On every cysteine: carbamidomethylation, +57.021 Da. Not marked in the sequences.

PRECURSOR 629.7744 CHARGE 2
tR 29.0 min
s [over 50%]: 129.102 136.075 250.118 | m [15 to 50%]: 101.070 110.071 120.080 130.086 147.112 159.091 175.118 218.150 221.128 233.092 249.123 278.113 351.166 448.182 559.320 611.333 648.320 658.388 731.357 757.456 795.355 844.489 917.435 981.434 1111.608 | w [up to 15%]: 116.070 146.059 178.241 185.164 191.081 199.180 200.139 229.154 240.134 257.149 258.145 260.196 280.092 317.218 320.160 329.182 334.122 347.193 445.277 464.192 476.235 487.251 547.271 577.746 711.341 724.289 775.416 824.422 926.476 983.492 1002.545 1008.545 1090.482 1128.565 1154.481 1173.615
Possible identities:
* NYWM[Oxidation]TAEEAK (firm, 99%)
Molecular formula: C55H79N13O19S | Calculated monoisotopic mass: 1257.5336 Da | Cleavages seen: 8 of 9 | Protein match: ATP-dependent Clp protease proteolytic subunit (clpP, A0A2M8M9X5) | Organism: Prevotella intermedia | Residues the ladder does not order: N1-Y2
Peak annotations: y1-H2O 129.102; y1-NH3 130.086; Y immonium 136.075; y1 147.112; W immonium 159.091; y2-H2O 200.139; y2 218.150; a2 250.118; b2 278.113; y3-H2O 329.182; y3 347.193; b3 464.192; y4 476.235; y5 547.271; y6 648.320; y7-CH4SO 731.357; y7 795.355; y8-CH4SO 917.435; y8 981.434
Further peaks fit a co-eluting peptide: TFAIISHPDAGK/2 at m/z 628.83, with b2 249.123; b3 320.160; y5 487.251; y7 711.341; y8 824.422; y10 1008.545

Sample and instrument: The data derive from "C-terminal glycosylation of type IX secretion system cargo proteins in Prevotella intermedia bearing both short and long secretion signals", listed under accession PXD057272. Species sampled: Prevotella intermedia ATCC 25611 = DSM 20706. Cleaved with trypsin. Which instrument? Orbitrap Fusion Lumos.